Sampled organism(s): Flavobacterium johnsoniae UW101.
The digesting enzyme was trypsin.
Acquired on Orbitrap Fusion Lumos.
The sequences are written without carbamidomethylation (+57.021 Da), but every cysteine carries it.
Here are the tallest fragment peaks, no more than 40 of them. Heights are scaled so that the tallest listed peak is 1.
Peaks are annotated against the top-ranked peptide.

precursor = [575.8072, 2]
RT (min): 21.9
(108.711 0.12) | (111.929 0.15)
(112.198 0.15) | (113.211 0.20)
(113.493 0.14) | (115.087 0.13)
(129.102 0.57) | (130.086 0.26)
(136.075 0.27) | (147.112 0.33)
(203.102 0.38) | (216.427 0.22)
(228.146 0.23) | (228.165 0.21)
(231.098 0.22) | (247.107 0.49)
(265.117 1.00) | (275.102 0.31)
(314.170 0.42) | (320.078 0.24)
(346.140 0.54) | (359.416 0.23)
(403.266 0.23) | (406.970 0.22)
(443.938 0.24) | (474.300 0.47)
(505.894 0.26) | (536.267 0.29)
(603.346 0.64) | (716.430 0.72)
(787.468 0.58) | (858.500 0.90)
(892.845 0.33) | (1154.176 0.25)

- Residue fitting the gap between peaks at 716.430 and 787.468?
  The peaks are 71.038 apart, matching alanine (A) with residue mass 71.037.

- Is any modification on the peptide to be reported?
  No.

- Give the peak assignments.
  129.102 -> y1-H2O, 130.086 -> y1-NH3, 136.075 -> imm(Y), 147.112 -> y1, 265.117 -> a2, 275.102 -> b2-H2O, 314.170 -> internal ALE, 346.140 -> b3-H2O, 403.266 -> y3, 474.300 -> y4, 603.346 -> y5, 716.430 -> y6, 787.468 -> y7, 858.500 -> y8

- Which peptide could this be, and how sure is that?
  EYAALEAKQK
Estimated confidence: near certain, 99%
Not ruled out: none found

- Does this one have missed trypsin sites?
  Yes, 1; the enzyme did not cut after K8.